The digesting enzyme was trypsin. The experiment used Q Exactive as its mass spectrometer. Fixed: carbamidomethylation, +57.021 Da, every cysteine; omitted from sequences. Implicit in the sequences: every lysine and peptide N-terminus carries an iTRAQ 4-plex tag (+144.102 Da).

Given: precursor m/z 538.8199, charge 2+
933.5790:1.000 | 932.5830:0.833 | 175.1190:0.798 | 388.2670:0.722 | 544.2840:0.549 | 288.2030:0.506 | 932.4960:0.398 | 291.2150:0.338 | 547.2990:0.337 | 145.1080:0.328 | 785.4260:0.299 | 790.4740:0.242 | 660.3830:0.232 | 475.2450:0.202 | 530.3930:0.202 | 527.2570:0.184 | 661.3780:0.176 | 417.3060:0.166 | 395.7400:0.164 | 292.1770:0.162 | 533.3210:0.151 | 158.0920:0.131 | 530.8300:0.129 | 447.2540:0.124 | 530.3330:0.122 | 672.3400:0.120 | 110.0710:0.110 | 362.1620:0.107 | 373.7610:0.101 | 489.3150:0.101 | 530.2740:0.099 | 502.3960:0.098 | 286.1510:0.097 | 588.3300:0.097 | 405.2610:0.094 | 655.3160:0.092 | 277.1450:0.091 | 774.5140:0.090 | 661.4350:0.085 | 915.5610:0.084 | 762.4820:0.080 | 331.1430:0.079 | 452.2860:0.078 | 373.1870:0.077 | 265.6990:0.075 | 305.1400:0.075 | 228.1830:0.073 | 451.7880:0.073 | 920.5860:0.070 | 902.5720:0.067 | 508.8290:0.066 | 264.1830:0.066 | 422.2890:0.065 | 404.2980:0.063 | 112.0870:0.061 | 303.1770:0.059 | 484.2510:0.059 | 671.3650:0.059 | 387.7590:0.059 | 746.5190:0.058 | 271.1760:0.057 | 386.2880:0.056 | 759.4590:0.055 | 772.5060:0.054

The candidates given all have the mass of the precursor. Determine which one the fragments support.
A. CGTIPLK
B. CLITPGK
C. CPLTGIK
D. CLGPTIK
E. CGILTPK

E; CGILTPK. How many b and y ions match? 5 for A, 3 for B, 4 for C, 5 for D and 8 for E.

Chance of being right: 99%
Interpreted peaks:
mz,ion
388.2670,y2
291.2150,y1
145.1080,cleaved tag
475.2450,b3
447.2540,a3
362.1620,b2
489.3150,y3
588.3300,b4
277.1450,a1
305.1400,b1
671.3650,b5-H2O
772.5060,y6